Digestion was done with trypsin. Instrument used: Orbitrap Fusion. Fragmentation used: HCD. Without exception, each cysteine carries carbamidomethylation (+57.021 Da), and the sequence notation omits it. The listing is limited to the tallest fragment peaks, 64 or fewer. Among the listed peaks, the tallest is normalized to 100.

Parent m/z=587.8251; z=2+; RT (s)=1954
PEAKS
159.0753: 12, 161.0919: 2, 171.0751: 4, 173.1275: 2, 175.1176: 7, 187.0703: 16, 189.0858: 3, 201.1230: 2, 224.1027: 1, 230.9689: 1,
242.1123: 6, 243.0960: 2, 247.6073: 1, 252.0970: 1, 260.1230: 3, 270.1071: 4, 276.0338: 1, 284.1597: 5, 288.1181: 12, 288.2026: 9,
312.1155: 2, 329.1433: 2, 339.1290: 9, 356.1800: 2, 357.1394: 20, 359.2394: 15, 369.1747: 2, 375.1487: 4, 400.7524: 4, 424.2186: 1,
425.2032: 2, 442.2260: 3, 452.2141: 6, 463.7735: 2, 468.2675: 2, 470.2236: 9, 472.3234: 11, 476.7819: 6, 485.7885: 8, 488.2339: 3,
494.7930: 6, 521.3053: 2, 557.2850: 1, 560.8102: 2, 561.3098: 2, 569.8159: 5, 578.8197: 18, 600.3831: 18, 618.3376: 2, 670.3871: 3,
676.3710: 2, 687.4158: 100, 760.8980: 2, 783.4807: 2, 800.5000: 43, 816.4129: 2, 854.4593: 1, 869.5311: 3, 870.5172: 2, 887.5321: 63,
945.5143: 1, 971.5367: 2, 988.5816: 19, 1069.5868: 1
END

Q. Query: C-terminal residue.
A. R (arginine).

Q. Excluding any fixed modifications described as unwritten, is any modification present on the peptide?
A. Yes, specifically deamidation on N1.

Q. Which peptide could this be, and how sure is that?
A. N(+0.98)ATSLSQLALR (confident)

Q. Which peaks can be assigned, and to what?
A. y6 at 687.42, y8 at 887.53, y7 at 800.50, b4-H2O at 357.14, y9 at 988.58, y5 at 600.38, p-H2O++ at 578.82, b2 at 187.07, y3 at 359.24, b3 at 288.12, a2 at 159.08, y4 at 472.32, b5-H2O at 470.22, y2 at 288.20, y9-H2O++ at 485.79, y1 at 175.12, y9++ at 494.79, b3-H2O at 270.11, b4 at 375.15, internal TS-H2O at 171.08, y7++ at 400.75, internal TS at 189.09, b5 at 488.23, y6-NH3 at 670.39, y8-H2O at 869.53, a3 at 260.12, y10-H2O++ at 521.31, b8 at 816.41, y8-NH3 at 870.52, internal TS-CO at 161.09, y9-NH3 at 971.54, internal SL-CO at 173.13, y7-NH3 at 783.48, internal SL at 201.12